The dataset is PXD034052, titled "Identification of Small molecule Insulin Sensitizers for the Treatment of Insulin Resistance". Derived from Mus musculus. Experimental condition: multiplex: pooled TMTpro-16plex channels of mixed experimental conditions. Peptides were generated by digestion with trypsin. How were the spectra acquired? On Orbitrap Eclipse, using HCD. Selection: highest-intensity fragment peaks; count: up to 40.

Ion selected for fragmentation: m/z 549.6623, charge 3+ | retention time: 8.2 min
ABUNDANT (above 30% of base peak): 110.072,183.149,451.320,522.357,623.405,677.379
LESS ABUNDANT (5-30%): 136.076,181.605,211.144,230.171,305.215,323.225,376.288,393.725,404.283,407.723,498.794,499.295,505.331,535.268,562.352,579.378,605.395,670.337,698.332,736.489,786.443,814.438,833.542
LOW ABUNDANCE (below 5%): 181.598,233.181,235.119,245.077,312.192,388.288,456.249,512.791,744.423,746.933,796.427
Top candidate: (tmtpro)-VTGDHPITAK(tmtpro) (almost certain)
Modifications: a TMTpro tag on the N-terminus and a TMTpro tag on K10; Monoisotopic mass: 1645.9649 Da; Precursor error: +0.1 ppm; Explained intensity: 78%; Cleavages seen: 9 of 9; Termini: one end was not made by the enzyme; Residues whose order the peaks leave open: none
Annotation:
451.320: y1
522.357: y2
623.405: y3
736.489: y4
833.542: y5
404.283: b1
505.331: b2
562.352: b3
677.379: b4
814.438: b5
407.723: b5(2+)
456.249: b6(2+)
512.791: b7(2+)
605.395: y3-18
796.427: b5-18
376.288: a1
786.443: a5
183.149: int. PI-28
211.144: int. PI
235.119: int. HP
312.192: int. PIT
110.072: imm H
305.215: cleaved tag